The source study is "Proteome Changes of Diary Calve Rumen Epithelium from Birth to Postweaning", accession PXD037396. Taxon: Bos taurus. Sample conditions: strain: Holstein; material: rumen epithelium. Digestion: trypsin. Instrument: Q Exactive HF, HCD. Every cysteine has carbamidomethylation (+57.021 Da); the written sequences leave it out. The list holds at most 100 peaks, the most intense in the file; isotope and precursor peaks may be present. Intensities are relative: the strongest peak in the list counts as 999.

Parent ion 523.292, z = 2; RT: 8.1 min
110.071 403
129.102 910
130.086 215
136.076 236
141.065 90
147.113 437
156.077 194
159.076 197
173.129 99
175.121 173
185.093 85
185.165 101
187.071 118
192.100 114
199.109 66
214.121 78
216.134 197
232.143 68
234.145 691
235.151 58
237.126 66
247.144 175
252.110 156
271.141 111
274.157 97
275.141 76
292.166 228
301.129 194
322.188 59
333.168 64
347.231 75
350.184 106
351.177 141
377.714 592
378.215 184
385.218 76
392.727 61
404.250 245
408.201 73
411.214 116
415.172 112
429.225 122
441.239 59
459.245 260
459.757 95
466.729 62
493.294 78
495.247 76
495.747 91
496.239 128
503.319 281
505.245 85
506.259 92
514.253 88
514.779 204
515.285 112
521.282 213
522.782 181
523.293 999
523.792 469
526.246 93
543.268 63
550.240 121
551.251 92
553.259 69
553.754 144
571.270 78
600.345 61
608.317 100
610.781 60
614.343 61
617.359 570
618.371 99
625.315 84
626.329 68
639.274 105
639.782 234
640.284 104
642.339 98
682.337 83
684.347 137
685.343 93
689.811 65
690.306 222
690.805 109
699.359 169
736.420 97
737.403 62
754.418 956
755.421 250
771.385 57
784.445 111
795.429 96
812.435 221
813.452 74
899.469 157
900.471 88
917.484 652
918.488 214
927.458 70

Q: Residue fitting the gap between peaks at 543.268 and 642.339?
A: The difference is 99.071, which corresponds to valine (V), residue mass 99.068.

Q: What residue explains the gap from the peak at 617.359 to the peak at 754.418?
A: The gap amounts to 137.059; the matching residue is histidine (H) at residue mass 137.059.

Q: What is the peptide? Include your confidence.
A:
1. KYHNVGLSK	99%

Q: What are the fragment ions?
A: 110.071 -> immonium H | 129.102 -> y1-H2O | 130.086 -> y1-NH3 | 136.076 -> immonium Y | 147.113 -> y1 | 214.121 -> internal NV | 216.134 -> y2-H2O | 234.145 -> y2 | 235.151 -> y2+i | 252.110 -> internal HN | 271.141 -> internal NVG | 274.157 -> b2-H2O | 275.141 -> b2-NH3 | 292.166 -> b2 | 301.129 -> internal YH | 347.231 -> y3 | 350.184 -> b6²⁺ | 351.177 -> internal HNV | 377.714 -> y7²⁺ | 378.215 -> y7²⁺+i | 404.250 -> y4 | 408.201 -> internal HNVG | 411.214 -> b3-H2O | 415.172 -> internal YHN | 429.225 -> b3 | 441.239 -> b8-H2O²⁺ | 459.245 -> y8²⁺ | 503.319 -> y5 | 514.779 -> p-NH3²⁺ | 515.285 -> p-NH3²⁺+i | 523.293 -> p²⁺ | 523.792 -> p²⁺+i | 526.246 -> b4-NH3 | 543.268 -> b4 | 600.345 -> y6-NH3 | 614.343 -> a5 | 617.359 -> y6 | 625.315 -> b5-NH3 | 642.339 -> b5 | 682.337 -> b6-NH3 | 699.359 -> b6 | 736.420 -> y7-H2O | 737.403 -> y7-NH3 | 754.418 -> y7 | 755.421 -> y7+i | 784.445 -> a7 | 812.435 -> b7 | 899.469 -> b8 | 900.471 -> b8+i | 917.484 -> y8 | 918.488 -> y8+i

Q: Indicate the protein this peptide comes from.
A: Heterogeneous nuclear ribonucleoprotein D0 (HNRNPD, A0A3Q1M8I4), residues 291 to 299.